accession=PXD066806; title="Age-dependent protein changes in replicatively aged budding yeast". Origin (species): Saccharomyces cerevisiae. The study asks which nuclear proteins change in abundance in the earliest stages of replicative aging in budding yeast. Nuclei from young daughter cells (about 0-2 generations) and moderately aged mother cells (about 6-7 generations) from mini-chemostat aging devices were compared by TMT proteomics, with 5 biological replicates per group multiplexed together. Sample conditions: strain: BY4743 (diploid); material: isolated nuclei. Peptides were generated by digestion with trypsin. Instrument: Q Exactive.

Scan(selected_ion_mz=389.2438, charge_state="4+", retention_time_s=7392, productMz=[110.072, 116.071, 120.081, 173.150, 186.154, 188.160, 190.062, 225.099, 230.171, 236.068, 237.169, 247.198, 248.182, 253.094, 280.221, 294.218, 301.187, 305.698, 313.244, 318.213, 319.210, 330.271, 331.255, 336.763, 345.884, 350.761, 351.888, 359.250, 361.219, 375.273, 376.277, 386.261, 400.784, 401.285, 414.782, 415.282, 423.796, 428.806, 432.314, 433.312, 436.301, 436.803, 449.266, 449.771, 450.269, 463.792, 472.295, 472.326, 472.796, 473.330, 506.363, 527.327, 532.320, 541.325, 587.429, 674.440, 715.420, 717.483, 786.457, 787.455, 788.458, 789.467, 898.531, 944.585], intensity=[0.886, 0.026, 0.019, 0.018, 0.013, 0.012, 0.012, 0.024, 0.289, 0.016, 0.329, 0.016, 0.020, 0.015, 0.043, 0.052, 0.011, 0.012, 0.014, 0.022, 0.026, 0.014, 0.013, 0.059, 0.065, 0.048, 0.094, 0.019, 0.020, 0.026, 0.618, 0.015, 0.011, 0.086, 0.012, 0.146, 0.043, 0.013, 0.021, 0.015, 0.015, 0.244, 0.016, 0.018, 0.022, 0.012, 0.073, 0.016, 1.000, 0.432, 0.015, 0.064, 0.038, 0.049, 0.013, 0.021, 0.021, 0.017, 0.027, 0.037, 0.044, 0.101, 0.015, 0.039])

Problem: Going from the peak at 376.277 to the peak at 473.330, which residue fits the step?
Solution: For a gap of 97.053, the match is proline (P), with residue mass 97.053.

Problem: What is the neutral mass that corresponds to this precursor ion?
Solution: 1552.946 Da. Working: subtract the proton mass 1.00728 from the m/z, then multiply by 4.

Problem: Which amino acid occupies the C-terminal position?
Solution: It is lysine (K).

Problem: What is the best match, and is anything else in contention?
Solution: (tmt)-K(tmt)LEDHPK(tmt) (99%)

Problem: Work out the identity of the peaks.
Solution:
110.072 → imm. H
225.099 → DH-CO internal
230.171 → intact tag
237.169 → y2 2+
253.094 → DH internal
294.218 → b1 2+
305.698 → y3 2+
350.761 → b2 2+
359.250 → y1-NH3
361.219 → b5 3+
376.277 → y1
415.282 → b3 2+
463.792 → b4-H2O 2+
472.796 → b4 2+
473.330 → y2
532.320 → b5-H2O 2+
541.325 → b5 2+
587.429 → b1
944.585 → b4

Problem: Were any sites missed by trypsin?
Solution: Yes; the enzyme missed 1, after K1.